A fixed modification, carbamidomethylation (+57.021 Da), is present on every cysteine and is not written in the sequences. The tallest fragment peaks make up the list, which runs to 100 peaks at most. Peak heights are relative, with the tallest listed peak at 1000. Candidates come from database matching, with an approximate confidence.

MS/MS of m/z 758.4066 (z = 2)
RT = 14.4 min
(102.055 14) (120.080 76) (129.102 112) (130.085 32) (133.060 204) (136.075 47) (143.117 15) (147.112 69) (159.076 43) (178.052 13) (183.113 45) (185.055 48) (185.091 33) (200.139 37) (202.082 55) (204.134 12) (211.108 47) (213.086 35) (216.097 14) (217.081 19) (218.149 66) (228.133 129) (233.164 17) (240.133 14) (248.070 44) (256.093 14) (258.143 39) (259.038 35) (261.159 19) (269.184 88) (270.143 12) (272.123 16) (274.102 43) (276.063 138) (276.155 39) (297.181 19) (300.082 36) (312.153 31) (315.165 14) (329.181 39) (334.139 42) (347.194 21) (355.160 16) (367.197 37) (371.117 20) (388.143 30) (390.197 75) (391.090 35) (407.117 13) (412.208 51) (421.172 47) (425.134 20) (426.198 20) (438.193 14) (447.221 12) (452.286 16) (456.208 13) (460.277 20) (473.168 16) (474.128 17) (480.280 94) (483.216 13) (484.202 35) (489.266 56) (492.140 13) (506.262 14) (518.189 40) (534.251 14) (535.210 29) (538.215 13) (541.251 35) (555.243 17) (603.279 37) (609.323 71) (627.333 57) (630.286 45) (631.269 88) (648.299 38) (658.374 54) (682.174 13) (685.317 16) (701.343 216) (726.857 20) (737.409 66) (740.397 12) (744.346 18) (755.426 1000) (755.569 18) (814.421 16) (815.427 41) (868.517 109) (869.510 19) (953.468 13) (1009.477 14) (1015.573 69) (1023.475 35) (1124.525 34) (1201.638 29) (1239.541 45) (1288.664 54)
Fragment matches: [(147.112, "y1"), (276.155, "y2"), (460.277, "y4"), (658.374, "y6"), (755.426, "y7"), (868.517, "y8"), (1015.573, "y9"), (1201.638, "y11"), (1288.664, "y12"), (228.133, "b2"), (315.165, "b3"), (648.299, "b6"), (129.102, "y1-H2O"), (130.085, "y1-NH3"), (258.143, "y2-H2O"), (737.409, "y7-H2O"), (211.108, "b2-NH3"), (355.160, "b4-NH3"), (483.216, "b5-H2O"), (484.202, "b5-NH3"), (630.286, "b6-H2O"), (631.269, "b6-NH3"), (744.346, "b7-NH3"), (200.139, "a2"), (202.082, "NS internal"), (233.164, "FI-CO internal"), (256.093, "SGE-H2O internal"), (261.159, "FI internal"), (270.143, "PTA internal"), (274.102, "SGE internal"), (334.139, "GEF internal"), (367.197, "PPTA internal"), (388.143, "NSGE internal"), (421.172, "SGEF internal"), (447.221, "GEFI internal"), (480.280, "PPTAI internal"), (609.323, "PPTAIE internal"), (102.055, "E immonium"), (120.080, "F immonium")]
Candidate: LNSGEFIPPTAIEK
Est. probability: 98%
Other possibilities: none
Precursor mass error: +0.4 ppm | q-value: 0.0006 | Protein: Eukaryotic translation initiation factor 2A (eif2a, Q54PV7) | Residues: 577-590 | Measured neutral mass: 1514.799 Da | Order not shown by the fragments: L1-N2, G4-E5, P9-T10, A11-I12

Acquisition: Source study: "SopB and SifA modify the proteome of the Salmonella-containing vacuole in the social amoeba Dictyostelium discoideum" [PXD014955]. Species in the dataset: Dictyostelium discoideum and Salmonella enterica subsp. enterica serovar Typhimurium str. 14028S. Experimental condition: fraction: gel slice 4. Proteins were cut into peptides with trypsin. Spectra were acquired by HCD fragmentation; the instrument was Q Exactive.